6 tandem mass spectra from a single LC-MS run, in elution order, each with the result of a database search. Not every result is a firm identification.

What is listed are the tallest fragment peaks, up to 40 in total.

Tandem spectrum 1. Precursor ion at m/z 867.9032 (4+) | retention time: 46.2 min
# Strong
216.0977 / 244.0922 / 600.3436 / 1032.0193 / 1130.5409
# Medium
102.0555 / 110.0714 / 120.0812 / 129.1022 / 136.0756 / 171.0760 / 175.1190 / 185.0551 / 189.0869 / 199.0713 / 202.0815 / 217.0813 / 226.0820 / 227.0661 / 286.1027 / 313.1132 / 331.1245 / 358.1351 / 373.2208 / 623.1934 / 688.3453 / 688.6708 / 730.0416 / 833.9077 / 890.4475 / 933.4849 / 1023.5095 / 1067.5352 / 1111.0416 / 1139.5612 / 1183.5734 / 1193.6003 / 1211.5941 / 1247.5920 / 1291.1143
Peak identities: 102.0555 = imm E | 110.0714 = imm H | 171.0760 = int(TS-H2O) | 175.1190 = y1 | 189.0869 = int(TS) | 199.0713 = int(SE-H2O) | 202.0815 = int(NS) | 216.0977 = a2 | 217.0813 = int(SE) | 226.0820 = b2-H2O | 227.0661 = b2-NH3 | 244.0922 = b2 | 313.1132 = int(ENS-H2O) | 331.1245 = int(ENS) | 358.1351 = b3 | 600.3436 = y6 | 688.3453 = y19³⁺ | 890.4475 = y16²⁺ | 1023.5095 = y19-NH3²⁺ | 1032.0193 = y19²⁺ | 1067.5352 = y20²⁺ | 1111.0416 = y21²⁺ | 1130.5409 = y11 | 1139.5612 = y22²⁺ | 1211.5941 = y24²⁺
Assignment: NENSEVDTSAGSGSAPSVLHQRN[Deamidated]GQTEDVATGPR
Probability correct: 80%
Runners-up: NENSEVDTSAGSGSAPSVLHQ[Deamidated]RNGQTEDVATGPR, probability 5%
Protein: Biorientation of chromosomes in cell division protein 1-like 1 (BOD1L1, Q8NFC6)
Position in protein: 1477-1510
Species: Homo sapiens
Neutral mass: 3467.584 Da

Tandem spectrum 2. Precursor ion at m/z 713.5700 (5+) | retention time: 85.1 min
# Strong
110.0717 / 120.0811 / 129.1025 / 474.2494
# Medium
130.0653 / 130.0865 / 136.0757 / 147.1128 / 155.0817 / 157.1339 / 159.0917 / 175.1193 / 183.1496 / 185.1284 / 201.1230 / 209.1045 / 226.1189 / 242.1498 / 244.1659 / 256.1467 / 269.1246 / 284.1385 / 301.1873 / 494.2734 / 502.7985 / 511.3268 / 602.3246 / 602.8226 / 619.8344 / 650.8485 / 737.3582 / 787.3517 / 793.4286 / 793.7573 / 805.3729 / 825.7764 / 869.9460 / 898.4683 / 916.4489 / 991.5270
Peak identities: 110.0717 = imm H | 120.0811 = imm F | 129.1025 = y1-H2O | 130.0865 = y1-NH3 | 147.1128 = y1 | 159.0917 = imm W | 244.1659 = y2 | 269.1246 = int(PGN) | 301.1873 = y3 | 494.2734 = int(HDLK) | 502.7985 = y9²⁺ | 511.3268 = y5 | 793.4286 = y22³⁺ | 793.7573 = y22³⁺ isotope | 805.3729 = b7 | 825.7764 = y23³⁺ | 991.5270 = y18²⁺
Assignment: EDSKPTFPWPPGNKPSLHSVNQDHDLKPLGPK via the M+1 peak
Probability correct: 90%
Matched intensity: 56%
Backbone bonds with an ion: 9 of 31
Protein: FYN-binding protein 1 (FYB1, O15117)
Position in protein: 123-154
Species: Homo sapiens
Neutral mass: 3562.814 Da (M+1 peak)

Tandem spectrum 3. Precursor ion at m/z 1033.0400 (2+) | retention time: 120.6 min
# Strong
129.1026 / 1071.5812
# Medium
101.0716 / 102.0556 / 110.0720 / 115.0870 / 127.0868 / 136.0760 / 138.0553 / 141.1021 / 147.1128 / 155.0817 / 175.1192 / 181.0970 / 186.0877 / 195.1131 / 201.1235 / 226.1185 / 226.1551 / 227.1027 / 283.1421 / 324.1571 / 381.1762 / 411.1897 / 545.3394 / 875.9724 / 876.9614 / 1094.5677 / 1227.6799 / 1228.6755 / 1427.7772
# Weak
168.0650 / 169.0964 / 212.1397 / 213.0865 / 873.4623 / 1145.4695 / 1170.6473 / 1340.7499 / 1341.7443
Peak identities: 101.0716 = imm Q | 102.0556 = imm E | 175.1192 = y1 | 186.0877 = b2 | 226.1185 = int(AGP) | 324.1571 = int(PPE) | 381.1762 = int(GPPE) | 411.1897 = int(PPES) | 545.3394 = y5 | 875.9724 = y17²⁺ | 1071.5812 = y10 | 1170.6473 = y11 | 1227.6799 = y12 | 1228.6755 = y12 isotope | 1340.7499 = y13 | 1341.7443 = y13 isotope | 1427.7772 = y14
Assignment: GQAGPPESLGVPTAQEASVLR via the M+1 peak
Probability correct: 90%
Matched intensity: 54%
Backbone bonds with an ion: 9 of 20
Protein: Nuclear receptor corepressor 2 (NCOR2, Q9Y618)
Position in protein: 1176-1196
Species: Homo sapiens
Neutral mass: 2064.065 Da (M+1 peak)

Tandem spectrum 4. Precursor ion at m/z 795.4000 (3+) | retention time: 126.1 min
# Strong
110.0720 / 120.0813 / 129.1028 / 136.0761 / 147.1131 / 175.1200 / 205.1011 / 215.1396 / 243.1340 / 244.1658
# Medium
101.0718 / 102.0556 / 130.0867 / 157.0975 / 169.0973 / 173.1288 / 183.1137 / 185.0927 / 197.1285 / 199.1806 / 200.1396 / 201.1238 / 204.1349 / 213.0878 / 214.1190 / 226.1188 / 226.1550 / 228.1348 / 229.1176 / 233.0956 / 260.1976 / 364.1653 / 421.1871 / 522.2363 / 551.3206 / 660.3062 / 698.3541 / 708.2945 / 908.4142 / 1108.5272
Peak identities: 101.0718 = imm Q | 102.0556 = a1 | 110.0720 = imm H | 129.1028 = y1-H2O | 130.0867 = y1-NH3 | 147.1131 = y1 | 204.1349 = y2 | 215.1396 = a2 | 243.1340 = b2 | 364.1653 = y3 | 421.1871 = y4 | 522.2363 = y5 | 551.3206 = b5-H2O | 708.2945 = y7 | 908.4142 = y9 | 1108.5272 = y11
Assignment: ELVNLIDNHQVTVISGETGC[Carbamidomethyl]GK via the M+1 peak
Probability correct: 50%
Runners-up: ELVNLIDN[Deamidated]HQVTVISGETGC[Carbamidomethyl]GK, probability 20%; ELVNLIDNHQ[Deamidated]VTVISGETGC[Carbamidomethyl]GK, probability 15%
Protein: ATP-dependent DNA/RNA helicase DHX36 (DHX36, Q9H2U1)
Position in protein: 215-236
Species: Homo sapiens
Neutral mass: 2383.178 Da (M+1 peak)

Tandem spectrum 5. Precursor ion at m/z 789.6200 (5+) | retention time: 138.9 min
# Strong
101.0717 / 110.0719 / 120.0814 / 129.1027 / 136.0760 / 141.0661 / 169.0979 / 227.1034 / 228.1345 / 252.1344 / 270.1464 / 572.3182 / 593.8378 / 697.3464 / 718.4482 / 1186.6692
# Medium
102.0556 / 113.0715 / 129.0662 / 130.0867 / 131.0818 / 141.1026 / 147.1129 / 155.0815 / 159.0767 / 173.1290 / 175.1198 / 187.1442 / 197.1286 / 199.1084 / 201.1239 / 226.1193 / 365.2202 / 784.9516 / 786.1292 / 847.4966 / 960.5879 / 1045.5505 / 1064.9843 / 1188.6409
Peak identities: 101.0717 = imm Q | 102.0556 = imm E | 110.0719 = imm H | 129.1027 = y1-H2O | 130.0867 = y1-NH3 | 131.0818 = a2 | 141.0661 = b2-H2O | 147.1129 = y1 | 159.0767 = b2 | 201.1239 = y4-NH3²⁺ | 252.1344 = int(PAT-H2O) | 270.1464 = int(PAT) | 593.8378 = y11²⁺ | 718.4482 = y7 | 784.9516 = y15²⁺ | 847.4966 = y8 | 1186.6692 = y11
Assignment: GTQGAEEVLRAHEEQLKEAQAVPATLPELEATKASLK via the M+1 peak
Probability correct: 35%
Runners-up: GTQGAEEVLRAHEEQ[Deamidated]LKEAQAVPATLPELEATKASLK, probability 10%; GTQGAEEVLRAHEEQLKEAQ[Deamidated]AVPATLPELEATKASLK, probability 10%; GTQ[Deamidated]GAEEVLRAHEEQLKEAQAVPATLPELEATKASLK, probability 10%
Neutral mass: 3943.064 Da (M+1 peak)

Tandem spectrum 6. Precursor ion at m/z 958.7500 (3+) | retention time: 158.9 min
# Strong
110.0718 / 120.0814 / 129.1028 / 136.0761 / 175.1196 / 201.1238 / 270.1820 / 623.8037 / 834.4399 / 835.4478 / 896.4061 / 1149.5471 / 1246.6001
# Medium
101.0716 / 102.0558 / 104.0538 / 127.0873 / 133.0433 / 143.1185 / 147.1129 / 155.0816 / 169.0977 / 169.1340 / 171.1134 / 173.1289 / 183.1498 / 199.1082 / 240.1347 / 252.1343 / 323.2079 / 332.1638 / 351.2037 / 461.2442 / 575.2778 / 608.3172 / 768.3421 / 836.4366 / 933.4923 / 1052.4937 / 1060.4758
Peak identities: 101.0716 = imm Q | 102.0558 = imm E | 104.0538 = imm M | 120.0814 = imm F | 127.0873 = int(PG-CO) | 133.0433 = imm C(cam) | 136.0761 = imm Y | 143.1185 = a2 | 155.0816 = int(PG) | 171.1134 = b2 | 173.1289 = int(SI-CO) | 175.1196 = y1 | 201.1238 = int(SI) | 252.1343 = int(PPG) | 270.1820 = b3 | 332.1638 = int(MSI) | 351.2037 = int(PPGV) | 461.2442 = y4 | 575.2778 = y11²⁺ | 608.3172 = y5 | 623.8037 = y12²⁺ | 768.3421 = y6 | 896.4061 = y8 | 1052.4937 = y10 | 1149.5471 = y11 | 1246.6001 = y12
Assignment: GLVYMSIC[Carbamidomethyl]GEN[Deamidated]ENC[Carbamidomethyl]PPGVGAC[Carbamidomethyl]FGQTR
Probability correct: 45%
Runners-up: GLVYMSIC[Carbamidomethyl]GENEN[Deamidated]C[Carbamidomethyl]PPGVGAC[Carbamidomethyl]FGQTR, probability 40%
Protein: Cation-independent mannose-6-phosphate receptor (IGF2R, P11717)
Position in protein: 1546-1571
Species: Homo sapiens
Neutral mass: 2873.228 Da

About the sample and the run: The material is from Homo sapiens. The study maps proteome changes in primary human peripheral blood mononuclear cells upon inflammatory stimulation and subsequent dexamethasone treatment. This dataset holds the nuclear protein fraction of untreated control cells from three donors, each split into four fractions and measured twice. The digestion used trypsin. Fragmentation by HCD.